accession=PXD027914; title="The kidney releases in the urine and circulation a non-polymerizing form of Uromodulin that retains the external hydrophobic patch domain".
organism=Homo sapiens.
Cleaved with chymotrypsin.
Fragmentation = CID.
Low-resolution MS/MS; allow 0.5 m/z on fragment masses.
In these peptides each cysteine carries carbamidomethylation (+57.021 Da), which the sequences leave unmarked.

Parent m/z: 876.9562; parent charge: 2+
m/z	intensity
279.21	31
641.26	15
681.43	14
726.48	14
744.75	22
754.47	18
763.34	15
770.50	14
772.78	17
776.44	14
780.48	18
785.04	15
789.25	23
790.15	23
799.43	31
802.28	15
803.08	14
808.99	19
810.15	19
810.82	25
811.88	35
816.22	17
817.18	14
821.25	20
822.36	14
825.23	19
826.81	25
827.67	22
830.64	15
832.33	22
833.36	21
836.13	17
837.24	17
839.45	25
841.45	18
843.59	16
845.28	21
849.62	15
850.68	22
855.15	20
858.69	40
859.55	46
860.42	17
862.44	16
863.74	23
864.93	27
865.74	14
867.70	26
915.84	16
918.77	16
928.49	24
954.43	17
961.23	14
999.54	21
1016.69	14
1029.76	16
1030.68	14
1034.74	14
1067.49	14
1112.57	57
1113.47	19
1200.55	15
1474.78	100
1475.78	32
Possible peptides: {"TKVEDIIEAINTFPY": "confident"}
PTMs: none
Theoretical neutral mass: 1751.8982 Da
Matched intensity: 27%
Cleavages seen: 6 of 14
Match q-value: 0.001
Protein: Collagen alpha-1(XII) chain (COL12A1, Q99715)
Organism: Homo sapiens
Neutral mass: 1751.898 Da
Order not shown by the fragments: T1-I6, N11-F13, P14-Y15
Interpreted peaks: 279.21 y(2); 641.26 y(5); 754.47 y(6); 799.43 b(7); 928.49 b(8); 954.43 y(8); 999.54 b(9); 1067.49 y(9); 1112.57 b(10); 1113.47 b(10) isotope; 1474.78 b(13); 1475.78 b(13) isotope